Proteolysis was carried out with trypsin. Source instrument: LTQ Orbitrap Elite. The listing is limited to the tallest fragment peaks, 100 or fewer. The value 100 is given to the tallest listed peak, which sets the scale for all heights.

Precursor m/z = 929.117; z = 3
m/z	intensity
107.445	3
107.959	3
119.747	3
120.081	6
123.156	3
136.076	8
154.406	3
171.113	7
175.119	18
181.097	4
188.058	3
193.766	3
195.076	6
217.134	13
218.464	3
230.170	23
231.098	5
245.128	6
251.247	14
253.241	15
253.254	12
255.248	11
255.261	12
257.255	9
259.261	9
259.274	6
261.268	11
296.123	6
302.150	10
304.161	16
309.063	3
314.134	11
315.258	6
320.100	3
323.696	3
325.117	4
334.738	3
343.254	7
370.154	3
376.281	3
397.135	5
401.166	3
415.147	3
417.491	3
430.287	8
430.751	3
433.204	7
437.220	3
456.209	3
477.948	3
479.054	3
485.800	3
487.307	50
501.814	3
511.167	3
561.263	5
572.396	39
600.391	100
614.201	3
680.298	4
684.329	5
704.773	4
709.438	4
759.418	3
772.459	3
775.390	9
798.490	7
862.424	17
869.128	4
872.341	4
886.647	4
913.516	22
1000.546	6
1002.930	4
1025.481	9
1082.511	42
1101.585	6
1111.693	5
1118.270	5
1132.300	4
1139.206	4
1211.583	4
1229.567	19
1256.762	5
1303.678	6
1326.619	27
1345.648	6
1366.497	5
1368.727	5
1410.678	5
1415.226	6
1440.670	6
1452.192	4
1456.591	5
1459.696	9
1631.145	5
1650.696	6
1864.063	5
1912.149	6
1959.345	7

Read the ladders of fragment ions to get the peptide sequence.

The precursor has m/z 929.117 and charge 3+, which gives a neutral mass of 2784.329 Da.

Here is the y series, read from the C-terminus and starting from water plus a proton (19.018):
y1 175.119: +156.101 = R
y2 304.161: +129.042 = E
y3 433.204: +129.043 = E
y4 561.263: +128.059 = Q
y6 775.390: +214.127 = a mass that would fit L/I + T
y7 862.424: +87.034 = S
y8 1025.481: +163.057 = Y
y9 1082.511: +57.030 = G
y10 1229.567: +147.056 = F
y11 1326.619: +97.052 = P
y12 1440.670: +114.051 = N
From the final y ion to the full peptide (MH+): 1344.67 = a gap, not read here

b series, N-terminal end first, starting from the mass of a proton (1.007):
b1 343.254: +342.247 = L/I with the terminal +229.16
b2 430.287: +87.033 = S
b3 487.307: +57.020 = G
b4 600.391: +113.084 = L/I
b6 798.490: +198.099 = a mass that would fit P + T
b7 913.516: +115.026 = D
b8 1000.546: +87.030 = S
b9 1101.585: +101.039 = T
b11 1345.648: +244.063 = a mass that would fit D + E
b12 1459.696: +114.048 = N

From these steps alone: (+229.16)-LSGL{198.099}DST{244.063}NPFGYS{214.127}QEER. Leu and Ile weigh the same, so both are written L.

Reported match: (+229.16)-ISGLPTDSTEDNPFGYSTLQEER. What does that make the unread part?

PT weighs 198.100, for the gap of 198.099.
ED weighs 244.070, for the gap of 244.063.
TL weighs 214.132, for the gap of 214.127.
Its calculated mass is 2784.329 Da, and the precursor gives 2784.329.

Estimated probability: 0.99
Fragment annotation: 175.119: y1, 304.161: y2, 433.204: y3, 561.263: y4, 775.390: y6, 862.424: y7, 1025.481: y8, 1082.511: y9, 1229.567: y10, 1326.619: y11, 1440.670: y12, 343.254: b1, 430.287: b2, 487.307: b3, 600.391: b4, 798.490: b6, 913.516: b7, 1000.546: b8, 1101.585: b9, 1345.648: b11, 1459.696: b12, 1211.583: y10-H2O, 315.258: a1, 572.396: a4, 171.113: GL internal, 217.134: PF-CO internal, 231.098: TE internal, 245.128: PF internal, 296.123: PTD-H2O internal, 302.150: PFG internal, 314.134: PTD internal, 401.166: PTDS internal, 120.081: imm(F), 136.076: imm(Y), 230.170: intact tag